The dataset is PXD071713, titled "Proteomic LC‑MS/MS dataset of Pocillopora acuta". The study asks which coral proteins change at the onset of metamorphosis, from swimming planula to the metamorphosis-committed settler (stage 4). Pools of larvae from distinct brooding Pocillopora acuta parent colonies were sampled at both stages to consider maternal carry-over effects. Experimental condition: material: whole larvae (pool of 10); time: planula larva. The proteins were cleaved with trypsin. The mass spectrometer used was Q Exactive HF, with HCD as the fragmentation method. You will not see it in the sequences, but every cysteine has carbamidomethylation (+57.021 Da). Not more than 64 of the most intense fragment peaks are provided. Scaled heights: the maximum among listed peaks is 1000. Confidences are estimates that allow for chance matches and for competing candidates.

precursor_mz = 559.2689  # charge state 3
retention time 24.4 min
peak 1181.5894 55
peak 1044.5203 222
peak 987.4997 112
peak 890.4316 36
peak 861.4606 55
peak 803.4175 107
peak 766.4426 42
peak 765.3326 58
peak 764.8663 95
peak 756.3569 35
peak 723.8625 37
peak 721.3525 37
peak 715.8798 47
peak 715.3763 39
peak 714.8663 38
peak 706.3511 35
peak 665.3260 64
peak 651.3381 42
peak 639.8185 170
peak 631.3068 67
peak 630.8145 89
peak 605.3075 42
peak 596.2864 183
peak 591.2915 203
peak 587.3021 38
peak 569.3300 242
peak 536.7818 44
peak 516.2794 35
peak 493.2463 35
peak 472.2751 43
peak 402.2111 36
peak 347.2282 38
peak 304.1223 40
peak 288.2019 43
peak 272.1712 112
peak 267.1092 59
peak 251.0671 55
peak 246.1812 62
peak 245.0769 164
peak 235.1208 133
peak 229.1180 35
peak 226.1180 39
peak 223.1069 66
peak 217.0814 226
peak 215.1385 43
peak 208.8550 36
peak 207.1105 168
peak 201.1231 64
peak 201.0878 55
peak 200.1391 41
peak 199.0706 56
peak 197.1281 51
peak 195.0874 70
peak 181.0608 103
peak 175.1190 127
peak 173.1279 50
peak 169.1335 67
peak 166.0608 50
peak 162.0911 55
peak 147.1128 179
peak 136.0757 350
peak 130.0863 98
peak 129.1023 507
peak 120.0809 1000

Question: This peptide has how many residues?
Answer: Number of residues: 15.

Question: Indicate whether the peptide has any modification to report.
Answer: No, nothing to report.

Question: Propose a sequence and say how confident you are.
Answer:
* FSYPHGPSPTEESLK - 99%

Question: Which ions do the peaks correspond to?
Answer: 120.0809 (immonium F), 129.1023 (y1-H2O), 130.0863 (y1-NH3), 136.0757 (immonium Y), 147.1128 (y1), 173.1279 (int(SL-CO)), 195.0874 (int(HG)), 199.0706 (int(ES-H2O)), 201.1231 (int(SL)), 207.1105 (a2), 217.0814 (int(ES)), 235.1208 (int(PH)), 347.2282 (y3), 402.2111 (y7 2+), 587.3021 (y5-H2O), 591.2915 (y11 2+), 605.3075 (y5), 630.8145 (y12-H2O 2+), 631.3068 (y12-NH3 2+), 639.8185 (y12 2+), 721.3525 (y13 2+), 764.8663 (y14 2+), 803.4175 (y7), 987.4997 (y9), 1044.5203 (y10), 1181.5894 (y11)

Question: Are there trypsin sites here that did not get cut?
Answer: Zero.